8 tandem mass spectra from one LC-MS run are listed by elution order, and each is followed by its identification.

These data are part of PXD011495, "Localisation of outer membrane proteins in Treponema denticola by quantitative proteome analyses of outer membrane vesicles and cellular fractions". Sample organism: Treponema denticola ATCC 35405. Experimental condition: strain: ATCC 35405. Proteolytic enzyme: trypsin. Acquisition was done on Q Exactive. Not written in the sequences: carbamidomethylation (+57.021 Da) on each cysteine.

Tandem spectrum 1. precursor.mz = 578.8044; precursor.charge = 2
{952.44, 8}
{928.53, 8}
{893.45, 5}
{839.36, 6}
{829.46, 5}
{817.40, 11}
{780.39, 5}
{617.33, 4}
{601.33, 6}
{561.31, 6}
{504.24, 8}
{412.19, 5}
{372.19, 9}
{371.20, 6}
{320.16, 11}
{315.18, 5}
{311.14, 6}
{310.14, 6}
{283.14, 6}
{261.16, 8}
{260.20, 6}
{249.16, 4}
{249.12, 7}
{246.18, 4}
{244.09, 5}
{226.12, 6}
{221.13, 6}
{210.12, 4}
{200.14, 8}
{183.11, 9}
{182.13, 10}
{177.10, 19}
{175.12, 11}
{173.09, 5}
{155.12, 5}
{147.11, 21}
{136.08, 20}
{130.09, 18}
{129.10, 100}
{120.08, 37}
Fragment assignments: 147.11 is y1 | 261.16 is y2 | 504.24 is y4 | 617.33 is y5 | 780.39 is y6 | 129.10 is y1-H2O | 130.09 is y1-NH3 | 371.20 is y3-H2O | 372.19 is y3-NH3 | 412.19 is int(TFY) | 120.08 is immonium F | 136.08 is immonium Y
Best match: KTFYIDQNK
Estimated confidence: very high
Chemical formula: C53H81N13O16; Theoretical neutral mass: 1155.5924 Da; Source protein: BNR domain protein (TDE_2709, Q73J67); Location: 357-365; Order not fixed by the main ion series: K1-F3, D6-Q7

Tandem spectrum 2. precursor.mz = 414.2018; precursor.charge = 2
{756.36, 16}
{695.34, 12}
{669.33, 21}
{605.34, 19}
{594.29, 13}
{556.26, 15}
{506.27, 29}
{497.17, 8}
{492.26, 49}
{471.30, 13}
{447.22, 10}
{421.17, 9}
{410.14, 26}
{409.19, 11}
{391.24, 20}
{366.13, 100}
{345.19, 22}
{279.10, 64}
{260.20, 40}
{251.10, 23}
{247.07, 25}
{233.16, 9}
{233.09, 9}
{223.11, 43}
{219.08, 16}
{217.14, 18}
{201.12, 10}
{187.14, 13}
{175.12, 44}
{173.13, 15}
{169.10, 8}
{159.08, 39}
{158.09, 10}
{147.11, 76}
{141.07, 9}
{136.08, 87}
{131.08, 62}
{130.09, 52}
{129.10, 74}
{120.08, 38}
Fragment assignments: 147.11 is y1 | 260.20 is y2 | 391.24 is y3 | 506.27 is y4 | 669.33 is y5 | 756.36 is y6 | 159.08 is b2 | 129.10 is y1-H2O | 130.09 is y1-NH3 | 141.07 is b2-H2O | 131.08 is a2 | 366.13 is int(SYD) | 410.14 is int(YDM) | 497.17 is int(SYDM) | 136.08 is immonium Y
Best match: ASYDMIK
Estimated confidence: very high
Chemical formula: C36H58N8O12S; Theoretical neutral mass: 826.3895 Da; Source protein: Membrane lipoprotein TmpC, putative (TDE_1950, Q73LB5); Location: 289-295; Order not fixed by the main ion series: none

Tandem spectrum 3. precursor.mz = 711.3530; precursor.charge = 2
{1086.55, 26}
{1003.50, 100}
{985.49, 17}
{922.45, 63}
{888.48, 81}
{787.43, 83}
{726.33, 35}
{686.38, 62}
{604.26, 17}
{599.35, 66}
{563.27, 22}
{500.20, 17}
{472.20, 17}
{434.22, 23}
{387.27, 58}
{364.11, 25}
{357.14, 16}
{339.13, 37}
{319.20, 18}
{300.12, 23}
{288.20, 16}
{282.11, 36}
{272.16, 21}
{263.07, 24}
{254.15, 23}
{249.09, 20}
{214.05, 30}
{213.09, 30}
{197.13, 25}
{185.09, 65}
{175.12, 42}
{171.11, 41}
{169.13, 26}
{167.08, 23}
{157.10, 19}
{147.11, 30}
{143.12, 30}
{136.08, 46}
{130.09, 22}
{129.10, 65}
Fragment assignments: 175.12 is y1 | 288.20 is y2 | 387.27 is y3 | 599.35 is y5 | 686.38 is y6 | 787.43 is y7 | 888.48 is y8 | 1003.50 is y9 | 171.11 is b2 | 272.16 is b3 | 985.49 is y9-H2O | 1086.55 is y10-CH4SO | 254.15 is b3-H2O | 143.12 is a2 | 157.10 is int(SP-CO) | 167.08 is int(SP-H2O) | 185.09 is int(SP) | 213.09 is int(PD) | 249.09 is int(TM[+15.9949]) | 263.07 is int(M[+15.9949]D) | 282.11 is int(SPD-H2O) | 300.12 is int(SPD) | 364.11 is int(TM[+15.9949]D)
Best match: VATM[+15.9949]DTTSPDVLR
Estimated confidence: very high
Chemical formula: C58H100N16O23S; Theoretical neutral mass: 1420.6868 Da; Source protein: Flagellar motor switch protein FliG (fliG, F7IVH0); Location: 177-189; Order not fixed by the main ion series: V1-A2, P9-D10

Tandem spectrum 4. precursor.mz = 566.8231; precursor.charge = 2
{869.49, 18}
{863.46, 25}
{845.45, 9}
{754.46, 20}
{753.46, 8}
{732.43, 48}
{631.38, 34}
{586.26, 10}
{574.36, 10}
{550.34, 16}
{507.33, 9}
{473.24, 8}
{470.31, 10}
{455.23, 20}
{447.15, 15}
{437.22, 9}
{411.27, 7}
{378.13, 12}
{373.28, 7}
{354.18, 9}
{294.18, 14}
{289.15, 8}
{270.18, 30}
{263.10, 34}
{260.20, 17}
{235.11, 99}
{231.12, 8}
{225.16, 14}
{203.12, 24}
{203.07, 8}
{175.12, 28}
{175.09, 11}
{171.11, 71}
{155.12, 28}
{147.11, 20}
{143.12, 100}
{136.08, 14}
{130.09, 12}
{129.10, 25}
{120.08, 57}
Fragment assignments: 147.11 is y1 | 260.20 is y2 | 373.28 is y3 | 574.36 is y6 | 631.38 is y7 | 732.43 is y8 | 863.46 is y9 | 171.11 is b2 | 270.18 is b3 | 129.10 is y1-H2O | 130.09 is y1-NH3 | 845.45 is y9-H2O | 143.12 is a2 | 203.12 is int(VM-CO) | 231.12 is int(VM)
Best match: GIVMTGGGSLLK
Estimated confidence: very high
Chemical formula: C49H89N13O15S; Theoretical neutral mass: 1131.6322 Da; Source protein: Cell shape-determining protein MreB (mreB, Q73N07); Location: 283-294; Order not fixed by the main ion series: G1-I2, G7-S9

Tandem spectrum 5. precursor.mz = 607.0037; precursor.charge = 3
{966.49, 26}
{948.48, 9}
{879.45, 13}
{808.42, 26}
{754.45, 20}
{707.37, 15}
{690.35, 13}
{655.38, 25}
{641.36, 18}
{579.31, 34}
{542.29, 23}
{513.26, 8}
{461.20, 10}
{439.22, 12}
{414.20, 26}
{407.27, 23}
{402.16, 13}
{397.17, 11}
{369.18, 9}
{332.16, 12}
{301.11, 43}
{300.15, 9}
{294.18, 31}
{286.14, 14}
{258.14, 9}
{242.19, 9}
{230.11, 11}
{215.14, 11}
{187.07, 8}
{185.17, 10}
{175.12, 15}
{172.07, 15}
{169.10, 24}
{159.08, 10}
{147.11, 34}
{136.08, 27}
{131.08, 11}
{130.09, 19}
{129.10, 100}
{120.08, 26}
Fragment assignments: 147.11 is y1 | 294.18 is y2 | 407.27 is y3 | 579.31 is y5 | 707.37 is y6 | 808.42 is y7 | 879.45 is y8 | 966.49 is y9 | 242.19 is b2 | 542.29 is b5 | 655.38 is b6 | 754.45 is b7 | 129.10 is y1-H2O | 130.09 is y1-NH3 | 690.35 is y6-NH3 | 948.48 is y9-H2O | 131.08 is int(SA-CO) | 159.08 is int(SA) | 172.07 is int(NG) | 187.07 is int(GE) | 230.11 is int(TQ) | 258.14 is int(VSA) | 286.14 is int(GDL) | 300.15 is int(GEI) | 301.11 is int(NGE) | 402.16 is int(TQGD) | 414.20 is int(NGEI) | 120.08 is immonium F
Best match: IKNGEIVVSATQGDLFK
Estimated confidence: very high
Chemical formula: C81H135N21O26; Theoretical neutral mass: 1817.9887 Da; Source protein: Membrane lipoprotein TmpC, putative (TDE_1950, Q73LB5); Location: 341-357; Order not fixed by the main ion series: I1-K2, N3-E5, G13-D14

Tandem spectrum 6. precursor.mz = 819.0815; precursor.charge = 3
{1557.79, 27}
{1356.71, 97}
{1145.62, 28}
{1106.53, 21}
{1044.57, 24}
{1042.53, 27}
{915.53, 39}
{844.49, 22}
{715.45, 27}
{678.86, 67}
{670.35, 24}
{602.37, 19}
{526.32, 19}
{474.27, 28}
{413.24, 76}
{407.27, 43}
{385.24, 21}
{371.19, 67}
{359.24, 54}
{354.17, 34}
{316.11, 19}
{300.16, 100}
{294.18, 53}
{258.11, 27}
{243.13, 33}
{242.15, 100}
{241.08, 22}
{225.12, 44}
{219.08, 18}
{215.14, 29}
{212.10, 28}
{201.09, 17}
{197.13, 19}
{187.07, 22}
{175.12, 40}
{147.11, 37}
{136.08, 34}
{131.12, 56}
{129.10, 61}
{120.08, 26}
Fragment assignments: 175.12 is y1 | 359.24 is y3 | 474.27 is y4 | 602.37 is y5 | 715.45 is y6 | 844.49 is y7 | 915.53 is y8 | 1044.57 is y9 | 1145.62 is y10 | 1356.71 is y12 | 678.86 is y12++ | 1557.79 is y14 | 242.15 is b2 | 371.19 is b3 | 225.12 is b2-NH3 | 354.17 is b3-NH3 | 187.07 is int(EG) | 201.09 is int(EA) | 212.10 is int(NP) | 215.14 is int(EL-CO) | 243.13 is int(EL) | 258.11 is int(QE) | 300.16 is int(DAI) | 316.11 is int(EEG)
Best match: LQELEEGVSNPNTEAELKDAIR
Estimated confidence: very high
Chemical formula: C103H171N29O40; Theoretical neutral mass: 2454.2238 Da; Source protein: TPR domain protein (TDE_1206, Q73NE7); Location: 30-51; Order not fixed by the main ion series: L1-Q2, L4-V8, S9-N10, P11-N12, A20-I21

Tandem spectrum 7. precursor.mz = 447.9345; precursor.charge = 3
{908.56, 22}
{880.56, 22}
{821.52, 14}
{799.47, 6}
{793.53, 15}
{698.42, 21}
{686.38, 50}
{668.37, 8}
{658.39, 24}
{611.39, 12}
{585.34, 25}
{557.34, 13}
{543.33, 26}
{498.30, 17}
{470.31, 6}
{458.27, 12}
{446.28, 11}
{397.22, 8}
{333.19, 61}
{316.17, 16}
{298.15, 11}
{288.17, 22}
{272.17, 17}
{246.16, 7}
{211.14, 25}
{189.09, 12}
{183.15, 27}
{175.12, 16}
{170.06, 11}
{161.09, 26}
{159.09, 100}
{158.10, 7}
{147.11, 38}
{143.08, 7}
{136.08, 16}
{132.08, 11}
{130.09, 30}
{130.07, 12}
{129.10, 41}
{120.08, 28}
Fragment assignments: 147.11 is y1 | 333.19 is y2 | 446.28 is y3 | 543.33 is y4 | 272.17 is y4++ | 189.09 is b2 | 458.27 is b4 | 557.34 is b5 | 686.38 is b6 | 799.47 is b7 | 129.10 is y1-H2O | 130.09 is y1-NH3 | 316.17 is y2-NH3 | 668.37 is b6-H2O | 161.09 is a2 | 658.39 is a6 | 183.15 is int(IP-CO) | 211.14 is int(IP) | 397.22 is int(PLW) | 498.30 is int(LRVE) | 159.09 is immonium W
Best match: TSLRVEIPLWK
Estimated confidence: very high
Chemical formula: C63H104N16O16; Theoretical neutral mass: 1340.7816 Da; Source protein: Lipoprotein, putative (TDE_1404, Q73MV3); Location: 72-82; Order not fixed by the main ion series: T1-S2, L3-R4

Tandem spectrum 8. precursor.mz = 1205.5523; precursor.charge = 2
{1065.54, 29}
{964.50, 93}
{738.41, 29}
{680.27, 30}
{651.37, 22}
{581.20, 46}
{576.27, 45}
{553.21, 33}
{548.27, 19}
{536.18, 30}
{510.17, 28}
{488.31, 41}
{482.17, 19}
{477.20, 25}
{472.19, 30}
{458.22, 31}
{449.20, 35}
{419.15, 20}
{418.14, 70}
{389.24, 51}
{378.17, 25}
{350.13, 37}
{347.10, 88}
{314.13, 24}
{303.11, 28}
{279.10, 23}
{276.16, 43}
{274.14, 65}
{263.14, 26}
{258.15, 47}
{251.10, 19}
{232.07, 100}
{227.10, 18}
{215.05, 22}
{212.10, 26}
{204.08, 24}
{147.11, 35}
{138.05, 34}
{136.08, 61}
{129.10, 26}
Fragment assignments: 147.11 is y1 | 276.16 is y2 | 389.24 is y3 | 488.31 is y4 | 651.37 is y5 | 738.41 is y6 | 964.50 is y8 | 1065.54 is y9 | 232.07 is b2 | 303.11 is b3 | 418.14 is b4 | 581.20 is b5 | 680.27 is b6 | 129.10 is y1-H2O | 258.15 is y2-H2O | 204.08 is a2 | 553.21 is a5 | 227.10 is int(PE) | 251.10 is int(SY) | 263.14 is int(YV) | 279.10 is int(DY) | 314.13 is int(PES) | 347.10 is int(CAD) | 350.13 is int(ADY) | 378.17 is int(DYV) | 449.20 is int(ADYV) | 477.20 is int(PESY) | 510.17 is int(CADY) | 576.27 is int(PESYV) | 136.08 is immonium Y
Best match: ACADYVLQNYM[+15.9949]TPESYVIEK
Estimated confidence: very high
Chemical formula: C106H160N24O36S2; Theoretical neutral mass: 2409.0869 Da; Source protein: Haem-binding uptake Tiki superfamily ChaN domain-containing protein (TDE_1290, Q73N65); Location: 22-41; Order not fixed by the main ion series: A1-C2, L7-M11, P13-E14